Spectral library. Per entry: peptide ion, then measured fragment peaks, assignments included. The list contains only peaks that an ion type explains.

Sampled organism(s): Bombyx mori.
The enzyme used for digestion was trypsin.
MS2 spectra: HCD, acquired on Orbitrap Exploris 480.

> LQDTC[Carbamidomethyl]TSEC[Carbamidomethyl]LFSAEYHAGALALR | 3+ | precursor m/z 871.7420
189.09 = 7 (internal TS), 199.07 = 7 (internal DT-H2O),
214.16 = 8 (a2), 217.08 = 16 (internal DT),
225.12 = 43 (b2-NH3), 242.15 = 88 (b2),
244.09 = 34 (internal QD), 246.13 = 11 (internal C[Carbamidomethyl]L-CO),
262.09 = 17 (internal TC[Carbamidomethyl]), 274.12 = 11 (internal C[Carbamidomethyl]L),
288.20 = 10 (y2), 327.13 = 13 (internal QDT-H2O),
340.15 = 11 (b3-NH3), 345.14 = 12 (internal QDT),
357.18 = 39 (b3), 359.10 = 13 (internal DTC[Carbamidomethyl]-H2O),
359.24 = 20 (y3), 377.11 = 25 (internal DTC[Carbamidomethyl]),
404.74 = 15 (y8(2+)), 458.23 = 12 (b4),
472.33 = 16 (y4), 478.16 = 15 (internal DTC[Carbamidomethyl]T),
543.37 = 8 (y5), 600.38 = 60 (y6),
629.83 = 16 (y12(2+)), 671.42 = 74 (y7),
703.37 = 22 (y13(2+)), 759.91 = 11 (y14(2+)),
808.48 = 66 (y8), 839.92 = 17 (y15(2+)),
904.45 = 8 (y16(2+)), 947.96 = 20 (y17(2+)),
971.55 = 56 (y9), 998.49 = 16 (y18(2+)),
1078.51 = 15 (y19(2+)), 1100.59 = 44 (y10),
1129.03 = 9 (y20(2+)), 1171.63 = 45 (y11),
1186.54 = 21 (y21(2+)), 1258.66 = 100 (y12),
1405.73 = 73 (y13), 1518.81 = 22 (y14),
1519.81 = 24 (y14 M+1), 1807.89 = 7 (y16),
1894.93 = 9 (y17)
Reliability: secure